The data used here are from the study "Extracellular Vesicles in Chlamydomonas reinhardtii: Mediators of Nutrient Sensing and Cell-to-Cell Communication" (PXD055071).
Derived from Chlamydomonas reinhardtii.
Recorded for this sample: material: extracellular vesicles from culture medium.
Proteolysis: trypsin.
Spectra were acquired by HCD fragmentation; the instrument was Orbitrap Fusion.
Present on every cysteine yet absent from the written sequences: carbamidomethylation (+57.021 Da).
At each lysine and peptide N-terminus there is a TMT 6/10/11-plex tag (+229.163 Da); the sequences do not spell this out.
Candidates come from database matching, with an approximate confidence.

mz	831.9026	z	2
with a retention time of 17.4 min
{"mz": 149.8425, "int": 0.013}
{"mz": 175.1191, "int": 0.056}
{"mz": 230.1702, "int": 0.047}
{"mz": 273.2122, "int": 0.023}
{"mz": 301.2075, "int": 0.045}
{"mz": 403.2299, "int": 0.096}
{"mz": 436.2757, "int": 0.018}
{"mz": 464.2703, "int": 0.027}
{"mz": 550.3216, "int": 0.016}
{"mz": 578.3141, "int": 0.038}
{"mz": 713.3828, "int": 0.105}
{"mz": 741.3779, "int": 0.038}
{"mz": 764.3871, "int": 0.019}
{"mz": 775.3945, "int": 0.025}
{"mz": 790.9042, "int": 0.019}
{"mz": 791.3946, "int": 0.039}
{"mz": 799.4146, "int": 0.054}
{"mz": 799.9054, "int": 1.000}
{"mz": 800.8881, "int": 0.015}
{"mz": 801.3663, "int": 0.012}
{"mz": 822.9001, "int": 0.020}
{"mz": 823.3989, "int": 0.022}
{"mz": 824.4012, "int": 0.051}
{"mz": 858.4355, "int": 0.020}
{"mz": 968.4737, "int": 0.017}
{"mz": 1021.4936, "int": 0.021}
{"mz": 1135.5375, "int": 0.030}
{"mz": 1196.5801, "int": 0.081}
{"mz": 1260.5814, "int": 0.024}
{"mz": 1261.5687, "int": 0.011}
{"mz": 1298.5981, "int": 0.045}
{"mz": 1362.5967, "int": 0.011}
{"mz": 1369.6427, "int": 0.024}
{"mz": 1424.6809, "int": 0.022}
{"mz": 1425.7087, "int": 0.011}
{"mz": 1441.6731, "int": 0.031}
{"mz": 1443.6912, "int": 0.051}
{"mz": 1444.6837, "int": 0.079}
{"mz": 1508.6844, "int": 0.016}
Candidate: AYNYM(ox)GSLDVER
Confidence in the match: almost certain
Also possible: -
Modified residues: oxidation on M5 | Calculated mass: 1661.7922 Da | Precursor mass error: -0.9 ppm | Share of listed intensity explained: 81% | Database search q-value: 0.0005 | Source protein: MIR domain-containing protein (CHLRE_16g665450v5, A0A2K3CTW4) | Order taken from the database: G6-D9, V10-E11
Marked peaks: 799.91 precursor-CH4SO++, 713.38 a4, 403.23 y3, 1196.58 b9-CH4SO, 175.12 y1, 230.17 intact tag, 301.21 b1, 1298.60 y11-CH4SO, 578.31 b3, 741.38 b4, 1135.54 y10-CH4SO, 464.27 b2, 775.39 y7, 1260.58 b9, 273.21 a1, 823.40 precursor-H2O++ 13C, 1424.68 b11-CH4SO, 1021.49 y9-CH4SO, 822.90 precursor-H2O++, 858.44 y8-CH4SO, 436.28 a2, 968.47 b7-CH4SO, 550.32 a3, 1362.60 y11